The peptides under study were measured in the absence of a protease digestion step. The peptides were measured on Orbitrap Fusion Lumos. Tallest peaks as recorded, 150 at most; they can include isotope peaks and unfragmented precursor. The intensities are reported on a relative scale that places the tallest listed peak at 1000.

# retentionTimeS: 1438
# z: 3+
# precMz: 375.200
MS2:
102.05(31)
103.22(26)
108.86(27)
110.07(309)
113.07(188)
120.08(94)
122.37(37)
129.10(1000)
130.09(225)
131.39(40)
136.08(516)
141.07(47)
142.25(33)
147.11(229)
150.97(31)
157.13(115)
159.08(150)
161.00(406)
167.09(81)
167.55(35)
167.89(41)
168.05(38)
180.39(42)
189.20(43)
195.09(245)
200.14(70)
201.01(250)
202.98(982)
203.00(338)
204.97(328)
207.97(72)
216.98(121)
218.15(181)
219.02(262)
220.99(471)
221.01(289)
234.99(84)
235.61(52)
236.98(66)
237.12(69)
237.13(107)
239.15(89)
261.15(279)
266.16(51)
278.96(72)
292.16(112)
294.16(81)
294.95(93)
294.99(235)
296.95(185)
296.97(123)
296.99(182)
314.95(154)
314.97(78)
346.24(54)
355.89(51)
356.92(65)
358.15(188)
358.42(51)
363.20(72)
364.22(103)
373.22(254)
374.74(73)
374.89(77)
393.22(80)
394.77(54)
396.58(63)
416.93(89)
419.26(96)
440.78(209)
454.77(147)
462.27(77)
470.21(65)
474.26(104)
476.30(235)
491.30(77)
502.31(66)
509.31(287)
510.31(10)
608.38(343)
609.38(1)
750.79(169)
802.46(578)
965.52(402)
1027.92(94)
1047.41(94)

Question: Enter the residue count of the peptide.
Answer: A total of 10 residues.

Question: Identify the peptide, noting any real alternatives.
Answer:
1. GTYGHVYKAK, 0.99

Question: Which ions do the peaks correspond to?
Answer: [(110.07, "Imm-H"), (129.10, "y1-H2O"), (130.09, "y1-NH3"), (136.08, "Imm-Y"), (141.07, "b2-H2O"), (147.11, "y1"), (159.08, "b2"), (200.14, "y2-H2O"), (218.15, "y2"), (294.16, "internal GHV"), (346.24, "y3"), (358.15, "internal YGH"), (373.22, "y6++"), (393.22, "y7-NH3++"), (462.27, "internal VYKA"), (491.30, "y4-H2O"), (509.31, "y4"), (510.31, "y4 M+1"), (608.38, "y5"), (609.38, "y5 M+1"), (802.46, "y7"), (965.52, "y8")]

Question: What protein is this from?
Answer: Cyclin-dependent kinase 8 (CDK8, P49336), residues 30 to 39.